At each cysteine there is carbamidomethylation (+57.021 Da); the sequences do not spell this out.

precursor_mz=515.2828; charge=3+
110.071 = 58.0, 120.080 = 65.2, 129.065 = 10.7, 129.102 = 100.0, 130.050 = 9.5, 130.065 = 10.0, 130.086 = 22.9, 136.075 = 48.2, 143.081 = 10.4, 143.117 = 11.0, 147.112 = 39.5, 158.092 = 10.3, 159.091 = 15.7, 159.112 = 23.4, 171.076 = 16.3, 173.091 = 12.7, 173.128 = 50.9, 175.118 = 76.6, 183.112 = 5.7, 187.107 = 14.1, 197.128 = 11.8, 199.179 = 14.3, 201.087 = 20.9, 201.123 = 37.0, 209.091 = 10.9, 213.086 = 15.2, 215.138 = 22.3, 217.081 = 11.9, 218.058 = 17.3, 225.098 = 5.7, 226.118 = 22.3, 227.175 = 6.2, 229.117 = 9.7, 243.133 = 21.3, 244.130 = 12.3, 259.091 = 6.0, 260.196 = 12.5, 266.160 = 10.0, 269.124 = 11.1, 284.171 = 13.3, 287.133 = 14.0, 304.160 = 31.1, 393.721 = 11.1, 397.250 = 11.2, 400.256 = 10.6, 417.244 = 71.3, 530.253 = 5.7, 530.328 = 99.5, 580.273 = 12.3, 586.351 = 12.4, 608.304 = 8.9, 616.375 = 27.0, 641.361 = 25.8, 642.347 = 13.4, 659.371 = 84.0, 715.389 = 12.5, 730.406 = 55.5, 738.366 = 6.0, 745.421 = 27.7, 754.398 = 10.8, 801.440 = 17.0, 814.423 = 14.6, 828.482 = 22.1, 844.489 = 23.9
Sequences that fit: {"DKKLEEAAELIER": "confident"}
Modified residues: none; Calculated monoisotopic mass: 1542.8253 Da; Matched intensity: 36%; Bonds covered: 8 of 12; Neutral mass: 1542.827 Da; Order taken from the database: D1-K2, K3-E6
Fragment ions: 158.092: y1-NH3 | 175.118: y1 | 226.118: b2-H2O | 244.130: b2 | 287.133: y2-NH3 | 304.160: y2 | 417.244: y3 | 530.328: y4 | 641.361: y5-H2O | 642.347: y5-NH3 | 659.371: y5 | 730.406: y6 | 801.440: y7 | 814.423: b7

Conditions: Taxonomy: Mytilus edulis. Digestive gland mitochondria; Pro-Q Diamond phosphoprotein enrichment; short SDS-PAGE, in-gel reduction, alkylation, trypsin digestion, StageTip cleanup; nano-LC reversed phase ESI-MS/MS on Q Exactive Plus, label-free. Sample details: material: digestive gland mitochondria; extract: phosphoprotein enrichment; treatment: normoxic control. Cleaved with trypsin.